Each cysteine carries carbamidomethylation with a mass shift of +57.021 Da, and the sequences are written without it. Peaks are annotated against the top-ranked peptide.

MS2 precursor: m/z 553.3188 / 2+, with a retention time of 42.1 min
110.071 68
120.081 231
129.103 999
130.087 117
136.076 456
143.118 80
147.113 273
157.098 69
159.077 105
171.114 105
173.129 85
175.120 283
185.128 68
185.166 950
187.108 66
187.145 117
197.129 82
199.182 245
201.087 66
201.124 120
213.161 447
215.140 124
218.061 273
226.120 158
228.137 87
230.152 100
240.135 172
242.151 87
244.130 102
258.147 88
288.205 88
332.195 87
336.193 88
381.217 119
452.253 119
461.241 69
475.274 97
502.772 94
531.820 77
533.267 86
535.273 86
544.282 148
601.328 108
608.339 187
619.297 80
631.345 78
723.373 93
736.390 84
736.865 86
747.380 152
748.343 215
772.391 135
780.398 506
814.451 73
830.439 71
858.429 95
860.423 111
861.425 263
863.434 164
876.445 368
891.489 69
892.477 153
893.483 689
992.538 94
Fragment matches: 147.113 [y1 +K], 381.217 [y3 +YA], 452.253 [y4 +A], 608.339 [y6 +GV], 723.373 [y7 +D], 780.398 [y8 +G], 893.483 [y9 +L], 992.538 [y10 +V], 213.161 [b2 +LV], 129.103 [y1-18], 130.087 [y1-17], 201.124 [y2-17], 876.445 [y9-17], 185.166 [a2], 143.118 [int. LG-28], 157.098 [int. GV], 171.114 [int. LG], 228.137 [int. GVA], 136.076 [Imm-Y]
Candidates, best first:
#1 LVLGDGVAYAK (prob. 0.99)
Theoretical neutral mass: 1104.6179 Da
Precursor error: +4.6 ppm
Intensity explained: 52%
Backbone bonds with an ion: 8 of 10
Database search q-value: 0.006
Precursor neutral mass: 1104.623 Da
Stretches of unproven order: G6-V7, Y9-A10

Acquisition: Digestion of the proteins employed trypsin. Spectrometer: Orbitrap Fusion Lumos.